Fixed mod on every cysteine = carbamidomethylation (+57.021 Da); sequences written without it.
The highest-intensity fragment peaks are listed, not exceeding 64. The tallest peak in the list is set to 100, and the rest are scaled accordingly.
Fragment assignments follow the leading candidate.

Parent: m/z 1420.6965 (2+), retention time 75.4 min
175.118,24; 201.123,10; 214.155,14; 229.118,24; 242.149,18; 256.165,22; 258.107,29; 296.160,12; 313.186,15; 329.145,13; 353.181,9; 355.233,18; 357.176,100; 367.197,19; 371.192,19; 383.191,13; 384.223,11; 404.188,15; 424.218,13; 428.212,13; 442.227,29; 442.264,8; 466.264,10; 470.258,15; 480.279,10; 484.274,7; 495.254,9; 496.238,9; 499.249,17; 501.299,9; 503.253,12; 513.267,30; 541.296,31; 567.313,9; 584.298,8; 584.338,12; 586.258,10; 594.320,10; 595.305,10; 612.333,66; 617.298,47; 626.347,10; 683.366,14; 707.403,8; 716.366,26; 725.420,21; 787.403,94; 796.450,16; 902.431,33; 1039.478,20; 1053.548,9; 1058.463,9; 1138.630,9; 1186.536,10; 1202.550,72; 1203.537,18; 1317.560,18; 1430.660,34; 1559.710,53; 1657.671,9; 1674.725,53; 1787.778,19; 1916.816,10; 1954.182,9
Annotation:
175.12  y1
404.19  y3
503.25  y4
617.30  y5
716.37  y6
787.40  y7
902.43  y8
1039.48  y9
1202.55  y10
1430.66  y12
1559.71  y13
1674.73  y14
229.12  b2
357.18  b3
470.26  b4
541.30  b5
612.33  b6
725.42  b7
796.45  b8
1053.55  b10
594.32  b6-18
595.31  b6-17
707.40  b7-18
201.12  a2
442.26  a4
584.34  a6
214.16  QI-28 internal
242.15  QI internal
256.17  IAA internal
258.11  EQ internal
313.19  QIA internal
329.15  AQE internal
353.18  EQI-18 internal
371.19  EQI internal
384.22  QIAA internal
442.23  EQIA internal
Sequence: VEQIAAIAQELN[+0.9840]ELDYHDAVNVNDR
How sure: 99%
PTMs: deamidation on N12; Molecular formula: C121H190N34O45; Error: +5.6 ppm; Backbone bonds with an ion: 20 of 24; Protein match: Alpha-actinin-2 (ACTN2, P35609); Location: 458-482; Taxon: Homo sapiens

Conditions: Sample organism: Homo sapiens. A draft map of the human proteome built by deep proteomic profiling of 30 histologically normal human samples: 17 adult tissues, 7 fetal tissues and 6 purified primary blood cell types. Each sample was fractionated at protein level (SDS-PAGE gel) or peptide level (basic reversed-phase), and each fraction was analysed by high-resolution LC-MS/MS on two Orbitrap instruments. The protein sample was treated with trypsin for digestion. Fragmentation by HCD.